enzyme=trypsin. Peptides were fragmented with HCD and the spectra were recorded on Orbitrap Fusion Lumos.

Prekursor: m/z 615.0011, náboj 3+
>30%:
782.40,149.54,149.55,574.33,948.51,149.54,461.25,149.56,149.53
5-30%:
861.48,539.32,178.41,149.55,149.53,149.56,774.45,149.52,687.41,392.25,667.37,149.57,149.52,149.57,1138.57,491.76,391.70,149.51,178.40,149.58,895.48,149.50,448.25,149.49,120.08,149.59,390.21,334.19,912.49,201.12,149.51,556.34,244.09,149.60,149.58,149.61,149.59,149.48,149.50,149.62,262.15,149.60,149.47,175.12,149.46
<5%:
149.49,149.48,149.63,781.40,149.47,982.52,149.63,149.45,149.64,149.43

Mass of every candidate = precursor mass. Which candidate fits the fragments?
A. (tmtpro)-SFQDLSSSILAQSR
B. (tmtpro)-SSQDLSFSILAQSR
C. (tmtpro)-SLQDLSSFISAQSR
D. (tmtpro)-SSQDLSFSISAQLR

Answer: A
Ion types: b and y; matched: 15 for A, 8 for B, 5 for C and 5 for D.

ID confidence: 99%
Fragment annotation: 120.08 -> immonium F, 175.12 -> y(1), 262.15 -> y(2), 390.21 -> y(3), 392.25 -> b(1), 461.25 -> y(4), 539.32 -> b(2), 574.33 -> y(5), 667.37 -> b(3), 687.41 -> y(6), 774.45 -> y(7), 782.40 -> b(4), 861.48 -> y(8), 895.48 -> b(5), 948.51 -> y(9), 982.52 -> b(6), 1138.57 -> b(8)-H2O